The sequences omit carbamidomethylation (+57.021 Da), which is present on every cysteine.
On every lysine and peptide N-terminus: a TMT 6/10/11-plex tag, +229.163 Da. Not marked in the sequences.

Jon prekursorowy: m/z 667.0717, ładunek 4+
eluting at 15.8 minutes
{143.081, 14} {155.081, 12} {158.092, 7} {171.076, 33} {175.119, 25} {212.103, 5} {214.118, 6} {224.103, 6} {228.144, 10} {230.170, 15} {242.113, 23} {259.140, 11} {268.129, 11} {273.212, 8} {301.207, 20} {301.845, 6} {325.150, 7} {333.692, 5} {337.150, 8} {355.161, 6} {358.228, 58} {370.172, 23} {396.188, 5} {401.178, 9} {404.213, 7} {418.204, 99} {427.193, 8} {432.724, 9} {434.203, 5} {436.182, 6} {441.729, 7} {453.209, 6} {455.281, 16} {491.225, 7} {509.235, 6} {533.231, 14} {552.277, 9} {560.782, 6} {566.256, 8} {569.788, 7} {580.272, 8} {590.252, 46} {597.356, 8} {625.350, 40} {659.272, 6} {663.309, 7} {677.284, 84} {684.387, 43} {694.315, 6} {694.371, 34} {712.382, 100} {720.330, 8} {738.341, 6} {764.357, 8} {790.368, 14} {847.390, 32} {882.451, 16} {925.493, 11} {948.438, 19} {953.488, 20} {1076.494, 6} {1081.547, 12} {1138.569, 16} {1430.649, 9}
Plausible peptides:
  AGPP[Oxidation]GSP[Oxidation]GAQGPP[Oxidation]GPSGATGLSGDGGER [medium]
Measured neutral mass: 2664.258 Da
Annotation:
{143.081, 14}(P[Oxidation]G-CO internal) {155.081, 12}(GP internal) {158.092, 7}(y1-NH3) {171.076, 33}(P[Oxidation]G internal) {175.119, 25}(y1) {212.103, 5}(unknown) {214.118, 6}(unknown) {224.103, 6}(unknown) {228.144, 10}(unknown) {230.170, 15}(intact tag) {242.113, 23}(P[Oxidation]GA internal) {259.140, 11}(unknown) {268.129, 11}(GPP[Oxidation] internal) {273.212, 8}(a1) {301.207, 20}(b1) {301.845, 6}(unknown) {325.150, 7}(GPP[Oxidation]G internal) {333.692, 5}(unknown) {337.150, 8}(unknown) {355.161, 6}(PP[Oxidation]GS internal) {358.228, 58}(b2) {370.172, 23}(P[Oxidation]GAQ internal) {396.188, 5}(QGPP[Oxidation] internal) {401.178, 9}(y4-NH3) {404.213, 7}(unknown) {418.204, 99}(y4) {427.193, 8}(P[Oxidation]GAQG internal) {432.724, 9}(unknown) {434.203, 5}(unknown) {436.182, 6}(unknown) {441.729, 7}(unknown) {453.209, 6}(unknown) {455.281, 16}(b3) {491.225, 7}(unknown) {509.235, 6}(PP[Oxidation]GPSG internal) {533.231, 14}(y5) {552.277, 9}(unknown) {560.782, 6}(unknown) {566.256, 8}(unknown) {569.788, 7}(unknown) {580.272, 8}(unknown) {590.252, 46}(y6) {597.356, 8}(a5) {625.350, 40}(b5) {659.272, 6}(y7-H2O) {663.309, 7}(unknown) {677.284, 84}(y7) {684.387, 43}(a6) {694.315, 6}(unknown) {694.371, 34}(b6-H2O) {712.382, 100}(b6) {720.330, 8}(unknown) {738.341, 6}(unknown) {764.357, 8}(y17(2+)) {790.368, 14}(y8) {847.390, 32}(y9) {882.451, 16}(b8) {925.493, 11}(a9) {948.438, 19}(y10) {953.488, 20}(b9) {1076.494, 6}(y12) {1081.547, 12}(b10) {1138.569, 16}(b11) {1430.649, 9}(y16)

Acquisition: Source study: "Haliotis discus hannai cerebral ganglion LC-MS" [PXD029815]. This one is from Haliotis discus hannai. Cleavage enzyme: trypsin. Instrument: LTQ FT; fragmentation: HCD.